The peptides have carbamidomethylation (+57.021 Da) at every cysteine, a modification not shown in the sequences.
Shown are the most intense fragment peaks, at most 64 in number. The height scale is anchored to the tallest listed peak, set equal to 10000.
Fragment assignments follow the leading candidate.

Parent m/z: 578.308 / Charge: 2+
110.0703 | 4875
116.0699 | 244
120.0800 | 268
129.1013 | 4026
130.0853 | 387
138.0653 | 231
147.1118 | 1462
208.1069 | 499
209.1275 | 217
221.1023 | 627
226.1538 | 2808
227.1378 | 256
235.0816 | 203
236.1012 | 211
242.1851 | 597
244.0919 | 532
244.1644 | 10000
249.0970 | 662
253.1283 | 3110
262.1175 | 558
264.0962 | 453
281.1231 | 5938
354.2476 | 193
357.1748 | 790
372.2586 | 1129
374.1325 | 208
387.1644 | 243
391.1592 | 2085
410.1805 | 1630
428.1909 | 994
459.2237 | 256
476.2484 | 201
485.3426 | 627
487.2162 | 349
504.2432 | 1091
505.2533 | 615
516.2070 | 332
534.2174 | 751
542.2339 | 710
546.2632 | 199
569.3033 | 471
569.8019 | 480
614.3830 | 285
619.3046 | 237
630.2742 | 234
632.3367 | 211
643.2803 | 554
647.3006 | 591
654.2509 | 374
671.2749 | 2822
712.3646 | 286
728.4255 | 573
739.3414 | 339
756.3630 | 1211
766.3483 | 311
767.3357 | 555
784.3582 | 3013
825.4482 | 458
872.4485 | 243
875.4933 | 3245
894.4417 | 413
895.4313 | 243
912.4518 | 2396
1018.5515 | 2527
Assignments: Imm-H 110.0703; Imm-F 120.0800; y1-H2O+ 129.1013; y1-NH3+ 130.0853; y1+ 147.1118; y2-H2O+ 226.1538; y2-NH3+ 227.1378; internal LK 242.1851; internal NE 244.0919; y2+ 244.1644; a2+ 253.1283; internal FN 262.1175; b2+ 281.1231; y3-H2O+ 354.2476; internal NEL 357.1748; y3+ 372.2586; internal FNE 391.1592; b3-H2O+ 410.1805; b3+ 428.1909; y4+ 485.3426; internal FNEL 504.2432; b8++ 505.2533; internal E(me)FNE 534.2174; b4+ 542.2339; precursor-H2O++ 569.3033; precursor-H2O++ M+1 569.8019; y5+ 614.3830; a5+ 643.2803; b5-NH3+ 654.2509; b5+ 671.2749; y6+ 728.4255; a6+ 756.3630; b6-H2O+ 766.3483; b6-NH3+ 767.3357; b6+ 784.3582; y7+ 875.4933; b7-H2O+ 894.4417; b7-NH3+ 895.4313; b7+ 912.4518; y8+ 1018.5515
What it could be:
1. HE(me)FNELKPK	90%
Explained intensity: 89%; Cleavages seen: 8 of 8; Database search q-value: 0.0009; Organism: Flavobacterium johnsoniae; Order taken from the database: none

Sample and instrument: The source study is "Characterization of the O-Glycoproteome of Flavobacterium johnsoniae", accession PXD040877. The sample was sourced from Flavobacterium johnsoniae UW101. Recorded for this sample: strain: UW101; material: soluble fraction; extract: SDS-PAGE gel bands, trypsin digest. Cleavage enzyme: trypsin. MS/MS acquired on Orbitrap Fusion Lumos.